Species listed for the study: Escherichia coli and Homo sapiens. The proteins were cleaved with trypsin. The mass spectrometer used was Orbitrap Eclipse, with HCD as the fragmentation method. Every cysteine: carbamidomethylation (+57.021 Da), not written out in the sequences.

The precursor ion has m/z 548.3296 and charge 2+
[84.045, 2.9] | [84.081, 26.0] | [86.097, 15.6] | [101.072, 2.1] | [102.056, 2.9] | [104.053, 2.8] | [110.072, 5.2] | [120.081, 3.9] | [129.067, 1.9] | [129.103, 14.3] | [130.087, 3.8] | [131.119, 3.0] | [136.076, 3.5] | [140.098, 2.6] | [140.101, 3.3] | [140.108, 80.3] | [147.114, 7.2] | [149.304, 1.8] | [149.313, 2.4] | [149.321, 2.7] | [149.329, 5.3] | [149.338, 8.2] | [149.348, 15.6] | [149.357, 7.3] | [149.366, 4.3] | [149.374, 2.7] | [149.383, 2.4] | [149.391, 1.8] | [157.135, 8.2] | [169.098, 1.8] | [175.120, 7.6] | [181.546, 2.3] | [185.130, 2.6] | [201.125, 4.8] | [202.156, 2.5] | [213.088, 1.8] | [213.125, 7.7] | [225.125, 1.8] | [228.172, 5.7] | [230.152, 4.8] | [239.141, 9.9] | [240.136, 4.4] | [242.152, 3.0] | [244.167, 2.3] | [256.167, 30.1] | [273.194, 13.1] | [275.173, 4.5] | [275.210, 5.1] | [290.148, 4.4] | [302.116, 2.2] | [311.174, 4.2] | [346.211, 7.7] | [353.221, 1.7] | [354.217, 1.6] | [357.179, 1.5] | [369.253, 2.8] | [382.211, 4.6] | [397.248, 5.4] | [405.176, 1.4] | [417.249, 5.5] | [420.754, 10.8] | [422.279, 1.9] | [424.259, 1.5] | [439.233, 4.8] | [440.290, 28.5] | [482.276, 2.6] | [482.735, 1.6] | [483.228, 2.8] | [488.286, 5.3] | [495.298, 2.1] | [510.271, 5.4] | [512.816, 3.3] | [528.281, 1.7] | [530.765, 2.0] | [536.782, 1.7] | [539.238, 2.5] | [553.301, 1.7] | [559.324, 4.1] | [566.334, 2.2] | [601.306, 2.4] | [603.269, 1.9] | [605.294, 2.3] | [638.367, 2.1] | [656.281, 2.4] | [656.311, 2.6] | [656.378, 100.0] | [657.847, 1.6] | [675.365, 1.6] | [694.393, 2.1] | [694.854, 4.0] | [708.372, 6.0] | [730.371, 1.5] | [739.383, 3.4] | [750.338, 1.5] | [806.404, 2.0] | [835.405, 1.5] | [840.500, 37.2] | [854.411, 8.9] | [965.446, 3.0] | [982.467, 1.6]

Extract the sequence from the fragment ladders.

Charge 2+ and m/z 548.3296 put the neutral mass of the precursor at 1094.645 Da.

From a start of water plus a proton (19.018), the y ions read from the C-terminal end:
y1 147.114: +128.096 = K
y? 275.173: +128.059 = a gap that may be Q, or A + G (this step gives no order)
y? 346.211: +71.038 = A
y? 417.249: +71.038 = A
y? 488.286: +71.037 = A
y? 559.324: +71.038 = A
y? 656.378: +97.054 = P
y? 840.500: +184.122 = a gap that may be A + L/I (this step gives no order)
Taking the last y ion from MH+ leaves 255.15 = a gap that may be R + V (this step gives no order)

b series (read from the N-terminus; start 1.007, a proton):
b2 256.167: +255.160 = a gap that may be R + V (this step gives no order)
b? 440.290: +184.123 = a gap that may be A + L/I (this step gives no order)

These steps get as far as [255.160][184.123]PAAAA[128.059]K, leaving the gaps open.

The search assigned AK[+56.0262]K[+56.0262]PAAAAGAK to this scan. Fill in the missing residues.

AK[+56.0262] accounts for the 255.160 gap (calc. 255.158).
K[+56.0262] accounts for the 184.123 gap (calc. 184.121).
GA accounts for the 128.059 gap (calc. 128.059).
Its calculated mass is 1094.645 Da, and the precursor gives 1094.645.

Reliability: high, 90%
Marked peaks: 84.081 [K-NH3 immonium] | 129.103 [y_1-H2O+] | 130.087 [y_1-NH3+] | 147.114 [y_1+] | 201.125 [y_2-NH3+] | 228.172 [a_2+] | 239.141 [b_2-NH3+] | 240.136 [internal PAA] | 256.167 [b_2+] | 275.173 [y_3+] | 311.174 [internal PAAA] | 346.211 [y_4+] | 353.221 [internal K[+56.0262]PA] | 382.211 [internal PAAAA] | 417.249 [y_5+] | 420.754 [y_9++] | 422.279 [b_3-H2O+] | 424.259 [internal K[+56.0262]PAA] | 439.233 [internal PAAAAG] | 440.290 [b_3+] | 488.286 [y_6+] | 512.816 [y_10++] | 559.324 [y_7+] | 656.378 [y_8+] | 840.500 [y_9+]